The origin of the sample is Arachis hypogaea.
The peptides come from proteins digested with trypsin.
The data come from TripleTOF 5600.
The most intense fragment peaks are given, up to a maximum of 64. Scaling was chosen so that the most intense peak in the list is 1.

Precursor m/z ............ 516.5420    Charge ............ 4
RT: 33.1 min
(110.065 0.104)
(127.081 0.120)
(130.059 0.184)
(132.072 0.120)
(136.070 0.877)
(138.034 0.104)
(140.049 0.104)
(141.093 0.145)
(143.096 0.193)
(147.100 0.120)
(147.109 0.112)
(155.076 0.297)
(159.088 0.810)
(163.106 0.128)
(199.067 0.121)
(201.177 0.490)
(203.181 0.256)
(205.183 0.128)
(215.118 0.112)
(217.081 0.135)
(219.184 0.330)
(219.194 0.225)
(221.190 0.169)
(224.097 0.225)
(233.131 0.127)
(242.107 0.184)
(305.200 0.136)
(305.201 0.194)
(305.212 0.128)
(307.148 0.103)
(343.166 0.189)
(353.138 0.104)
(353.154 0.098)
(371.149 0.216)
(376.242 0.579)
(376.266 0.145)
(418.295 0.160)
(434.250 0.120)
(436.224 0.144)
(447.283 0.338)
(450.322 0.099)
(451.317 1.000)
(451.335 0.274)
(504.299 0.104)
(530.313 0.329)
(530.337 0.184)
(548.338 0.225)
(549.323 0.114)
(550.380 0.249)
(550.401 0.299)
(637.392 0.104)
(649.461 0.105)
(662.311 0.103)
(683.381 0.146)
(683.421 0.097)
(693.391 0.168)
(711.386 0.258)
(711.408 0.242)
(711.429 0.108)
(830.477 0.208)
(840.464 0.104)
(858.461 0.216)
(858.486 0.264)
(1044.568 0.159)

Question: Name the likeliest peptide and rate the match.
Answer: {"[iTRAQ8plex]-AATYFWPGSEVVK[iTRAQ8plex]": "secure, 99%"}

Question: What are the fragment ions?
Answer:
451.317,y(1)
447.283,b(2)
550.380,y(2)
711.408,b(4)
548.338,b(3)
858.461,b(5)
693.391,b(4)-H2O
305.212,tag ion
649.461,y(3)
840.464,b(5)-H2O

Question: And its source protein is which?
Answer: Uncharacterized protein (Ahy_A05g023369, A0A445D3G2), residues 184 to 196; the same sequence is also encoded elsewhere (other genes: 1).

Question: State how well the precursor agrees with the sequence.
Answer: Theoretical m/z 516.5410; mass error +1.9 ppm.

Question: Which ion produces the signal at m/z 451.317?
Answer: Peak at m/z 451.317, assigned y(1): the last residue (K), charge 1+.